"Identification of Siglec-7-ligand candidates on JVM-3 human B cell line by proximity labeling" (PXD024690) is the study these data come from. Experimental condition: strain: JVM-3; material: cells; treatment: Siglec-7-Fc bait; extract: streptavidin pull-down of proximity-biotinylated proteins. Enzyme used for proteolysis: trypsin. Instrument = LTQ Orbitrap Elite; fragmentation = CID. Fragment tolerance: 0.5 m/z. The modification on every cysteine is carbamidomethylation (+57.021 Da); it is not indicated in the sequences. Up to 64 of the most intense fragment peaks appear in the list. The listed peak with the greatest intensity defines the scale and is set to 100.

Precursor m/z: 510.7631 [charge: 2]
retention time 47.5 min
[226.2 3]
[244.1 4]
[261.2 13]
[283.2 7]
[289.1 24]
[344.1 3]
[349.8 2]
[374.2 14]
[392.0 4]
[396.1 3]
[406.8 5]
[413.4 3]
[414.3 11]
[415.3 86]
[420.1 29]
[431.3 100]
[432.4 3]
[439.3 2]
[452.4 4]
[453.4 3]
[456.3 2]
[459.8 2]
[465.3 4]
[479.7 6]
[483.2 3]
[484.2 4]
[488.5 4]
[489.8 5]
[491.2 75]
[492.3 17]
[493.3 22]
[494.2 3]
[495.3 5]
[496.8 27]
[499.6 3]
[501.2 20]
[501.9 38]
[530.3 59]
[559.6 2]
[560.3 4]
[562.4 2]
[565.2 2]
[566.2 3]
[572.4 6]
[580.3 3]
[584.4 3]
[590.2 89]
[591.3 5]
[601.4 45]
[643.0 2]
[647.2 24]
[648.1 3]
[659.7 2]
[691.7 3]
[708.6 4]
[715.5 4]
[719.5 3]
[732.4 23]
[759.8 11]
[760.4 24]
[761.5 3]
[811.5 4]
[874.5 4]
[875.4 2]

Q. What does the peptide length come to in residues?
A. Number of residues: 9.

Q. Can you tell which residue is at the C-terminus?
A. Lysine, K.

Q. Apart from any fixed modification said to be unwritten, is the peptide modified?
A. Yes - formylation on the N-terminus.

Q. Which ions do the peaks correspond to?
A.
y(2)-NH3 244.1
y(2) 261.2
b(2) 289.1
y(3) 374.2
y(4)-NH3 414.3
y(8)^2 415.3
b(3) 420.1
y(4) 431.3
y(4) 13C 432.4
b(4) 491.2
b(4) 13C 492.3
precursor-H2O^2 501.9
y(5) 530.3
y(6)-NH3 584.4
b(5) 590.2
b(5) 13C 591.3
y(6) 601.4
b(6) 647.2
b(6) 13C 648.1
y(7) 732.4
b(7) 760.4
b(7) 13C 761.5
y(8)-H2O 811.5
b(8) 874.5
b(8) 13C 875.4

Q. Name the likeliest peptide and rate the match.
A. (fo)-YPMAVGLNK - fairly high, 90%

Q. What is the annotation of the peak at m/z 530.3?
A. The ion observed at m/z 530.3 is y(5). It represents the last 5 residues (VGLNK), charge 1+.

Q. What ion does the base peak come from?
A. Ion y(4) is the peak at m/z 431.3: the last 4 residues (GLNK), charge 1+.